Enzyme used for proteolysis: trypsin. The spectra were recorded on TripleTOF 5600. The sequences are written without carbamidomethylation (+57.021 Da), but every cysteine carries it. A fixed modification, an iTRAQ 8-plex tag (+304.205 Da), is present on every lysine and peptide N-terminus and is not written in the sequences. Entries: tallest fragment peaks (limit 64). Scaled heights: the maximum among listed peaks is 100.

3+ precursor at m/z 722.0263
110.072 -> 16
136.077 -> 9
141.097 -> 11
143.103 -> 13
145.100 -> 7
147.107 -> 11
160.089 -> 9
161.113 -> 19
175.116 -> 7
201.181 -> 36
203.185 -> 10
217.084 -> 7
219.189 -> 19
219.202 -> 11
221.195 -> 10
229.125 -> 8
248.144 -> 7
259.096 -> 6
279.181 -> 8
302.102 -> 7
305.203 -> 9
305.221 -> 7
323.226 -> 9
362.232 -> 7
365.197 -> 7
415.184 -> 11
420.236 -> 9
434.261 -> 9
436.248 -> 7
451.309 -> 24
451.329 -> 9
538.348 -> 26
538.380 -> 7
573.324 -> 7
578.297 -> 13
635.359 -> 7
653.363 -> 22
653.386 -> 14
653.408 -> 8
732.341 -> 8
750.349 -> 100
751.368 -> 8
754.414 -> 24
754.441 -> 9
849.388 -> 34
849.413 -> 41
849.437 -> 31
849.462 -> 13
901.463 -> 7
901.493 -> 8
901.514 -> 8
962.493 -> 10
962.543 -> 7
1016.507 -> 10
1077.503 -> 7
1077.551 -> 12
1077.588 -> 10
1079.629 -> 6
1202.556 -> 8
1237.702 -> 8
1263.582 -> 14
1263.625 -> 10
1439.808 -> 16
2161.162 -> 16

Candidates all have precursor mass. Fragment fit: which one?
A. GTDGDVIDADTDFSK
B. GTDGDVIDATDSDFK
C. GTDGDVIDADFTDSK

C. The matched b and y ions number 11 for A, 8 for B and 13 for C.

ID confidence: very high
Assigned peaks: 362.232 [b1], 451.309 [y1], 538.348 [y2], 578.297 [b3], 635.359 [y3-H2O], 653.386 [y3], 732.341 [b5-H2O], 750.349 [b5], 754.414 [y4], 849.437 [b6], 901.493 [y5], 962.493 [b7], 1016.507 [y6], 1077.551 [b8], 1202.556 [y8], 1263.582 [b10]